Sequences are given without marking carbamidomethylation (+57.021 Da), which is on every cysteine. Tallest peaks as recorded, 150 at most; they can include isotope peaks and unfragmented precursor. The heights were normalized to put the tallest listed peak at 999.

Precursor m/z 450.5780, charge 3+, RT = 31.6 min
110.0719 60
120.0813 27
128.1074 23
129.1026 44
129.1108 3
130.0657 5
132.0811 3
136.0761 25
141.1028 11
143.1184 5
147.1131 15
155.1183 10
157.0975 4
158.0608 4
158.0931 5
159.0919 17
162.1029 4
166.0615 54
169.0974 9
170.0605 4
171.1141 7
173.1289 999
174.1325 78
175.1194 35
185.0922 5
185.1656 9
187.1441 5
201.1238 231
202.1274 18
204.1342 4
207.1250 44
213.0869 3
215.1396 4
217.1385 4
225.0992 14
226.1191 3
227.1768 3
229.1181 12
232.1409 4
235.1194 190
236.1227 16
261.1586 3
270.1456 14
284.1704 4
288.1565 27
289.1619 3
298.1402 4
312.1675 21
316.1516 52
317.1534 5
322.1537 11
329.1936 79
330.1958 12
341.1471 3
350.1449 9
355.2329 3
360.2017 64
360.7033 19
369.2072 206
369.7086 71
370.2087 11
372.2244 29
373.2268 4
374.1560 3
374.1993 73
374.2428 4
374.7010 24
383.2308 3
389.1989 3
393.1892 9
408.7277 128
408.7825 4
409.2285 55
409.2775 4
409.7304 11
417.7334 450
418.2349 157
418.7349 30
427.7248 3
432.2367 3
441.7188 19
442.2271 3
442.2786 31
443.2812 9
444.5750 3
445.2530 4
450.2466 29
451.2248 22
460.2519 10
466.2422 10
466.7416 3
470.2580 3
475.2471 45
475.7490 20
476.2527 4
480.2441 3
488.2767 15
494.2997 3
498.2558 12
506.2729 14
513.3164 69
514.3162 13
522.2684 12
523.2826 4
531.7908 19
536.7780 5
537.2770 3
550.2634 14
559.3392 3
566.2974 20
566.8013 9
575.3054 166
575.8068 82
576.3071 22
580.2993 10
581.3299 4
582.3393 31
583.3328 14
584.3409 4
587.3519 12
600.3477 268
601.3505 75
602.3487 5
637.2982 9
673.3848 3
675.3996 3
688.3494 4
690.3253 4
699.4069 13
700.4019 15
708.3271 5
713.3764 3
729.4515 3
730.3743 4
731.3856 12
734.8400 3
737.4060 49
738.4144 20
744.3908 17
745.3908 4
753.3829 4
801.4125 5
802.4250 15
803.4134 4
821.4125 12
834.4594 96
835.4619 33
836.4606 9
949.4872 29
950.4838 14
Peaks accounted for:
175.1194: y1
232.1409: y2
329.1936: y3
442.2786: y4
513.3164: y5
600.3477: y6
737.4060: y7
369.2072: y7²⁺
834.4594: y8
417.7334: y8²⁺
949.4872: y9
475.2471: y9²⁺
531.7908: y10²⁺
575.3054: y11²⁺
201.1238: b2
288.1565: b3
158.0931: y1-NH3
312.1675: y3-NH3
582.3393: y6-H2O
360.2017: y7-H2O²⁺
408.7277: y8-H2O²⁺
466.2422: y9-H2O²⁺
566.2974: y11-H2O²⁺
270.1456: b3-H2O
383.2308: b4-H2O
498.2558: b5-H2O
173.1289: a2
444.5750: parent-H2O³⁺
185.0922: int. DP-CO
207.1250: int. PH-CO
213.0869: int. DP
225.0992: int. HS
229.1181: int. ID
235.1194: int. PH
298.1402: int. SID-H2O
316.1516: int. SID
322.1537: int. PHS
350.1449: int. DPH
393.1892: int. PHSA
506.2729: int. PHSAL
110.0719: imm H
129.1108: imm R
174.1325: a2 13C
202.1274: b2 13C
236.1227: int. PH 13C
289.1619: b3 13C
317.1534: int. SID 13C
330.1958: y3 13C
360.7033: y7-H2O²⁺ 13C
369.7086: y7²⁺ 13C
370.2087: y7²⁺ 13C2
409.2285: y8-H2O²⁺ 13C
409.7304: y8-H2O²⁺ 13C2
418.2349: y8²⁺ 13C
418.7349: y8²⁺ 13C2
443.2812: y4 13C
466.7416: y9-H2O²⁺ 13C
475.7490: y9²⁺ 13C
476.2527: y9²⁺ 13C2
514.3162: y5 13C
566.8013: y11-H2O²⁺ 13C
575.8068: y11²⁺ 13C
576.3071: y11²⁺ 13C2
583.3328: y6-H2O 13C
584.3409: y6-H2O 13C2
601.3505: y6 13C
602.3487: y6 13C2
738.4144: y7 13C
835.4619: y8 13C
836.4606: y8 13C2
950.4838: y9 13C
Matches:
1) SLSIDPHSALPGR (very high, 99%)
Calculated monoisotopic mass: 1348.7099 Da; Precursor mass error: +1.7 ppm; Bonds covered: 11 of 12; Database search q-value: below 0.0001; Protein: Peptide methionine sulfoxide reductase MsrA (msrA, Q7MYW1); Precursor neutral mass: 1348.712 Da

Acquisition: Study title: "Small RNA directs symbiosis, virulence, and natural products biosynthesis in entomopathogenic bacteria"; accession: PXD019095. The analysed material came from Photorhabdus laumondii. Proteins were proteolysed with trypsin. Instrument = Q Exactive.